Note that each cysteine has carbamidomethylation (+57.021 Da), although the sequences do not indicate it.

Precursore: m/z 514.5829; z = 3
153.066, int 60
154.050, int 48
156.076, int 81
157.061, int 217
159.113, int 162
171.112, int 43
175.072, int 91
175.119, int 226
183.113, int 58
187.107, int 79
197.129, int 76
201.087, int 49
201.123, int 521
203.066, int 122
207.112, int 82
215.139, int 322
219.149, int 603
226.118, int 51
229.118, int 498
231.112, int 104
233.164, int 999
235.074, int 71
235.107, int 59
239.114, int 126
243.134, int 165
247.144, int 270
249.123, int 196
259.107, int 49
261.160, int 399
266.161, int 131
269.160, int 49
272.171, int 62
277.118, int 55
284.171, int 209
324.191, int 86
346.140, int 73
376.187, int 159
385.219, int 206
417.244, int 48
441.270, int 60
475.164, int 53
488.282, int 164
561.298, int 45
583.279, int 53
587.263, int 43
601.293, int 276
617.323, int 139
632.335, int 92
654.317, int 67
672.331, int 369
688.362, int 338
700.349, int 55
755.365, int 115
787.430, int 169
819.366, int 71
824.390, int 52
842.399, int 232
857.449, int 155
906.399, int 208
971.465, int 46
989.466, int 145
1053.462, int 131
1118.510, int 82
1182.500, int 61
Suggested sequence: IFVEFSM[Oxidation]ASETHK
How sure: confident, 99%
Other candidates: -
Mods: oxidation on M7
Chemical formula: C69H104N16O22S
Bond coverage: 9 of 12
Protein: Poly(U)-binding-splicing factor PUF60 (Puf60, Q3UEB3)
Location: 520-532
Residues the ladder does not order: I1-F2, S9-E10, H12-K13
Ions assigned: 233.16 [a(2)], 249.12 [y(4)-NH3^2], 261.16 [b(2)], 266.16 [y(2)-H2O], 284.17 [y(2)], 376.19 [internal-FVE], 385.22 [y(3)], 583.28 [y(5)-H2O], 601.29 [y(5)], 654.32 [y(6)-H2O], 672.33 [y(6)], 755.37 [y(7)-CH4SO], 819.37 [y(7)], 842.40 [y(8)-CH4SO], 906.40 [y(8)], 989.47 [y(9)-CH4SO], 1053.46 [y(9)], 1118.51 [y(10)-CH4SO], 1182.50 [y(10)]

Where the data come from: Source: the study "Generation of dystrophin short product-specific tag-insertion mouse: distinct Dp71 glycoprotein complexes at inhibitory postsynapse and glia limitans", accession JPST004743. The biological material was derived from Mus musculus. Protease used: trypsin. Fragmentation: HCD; instrument: Q Exactive.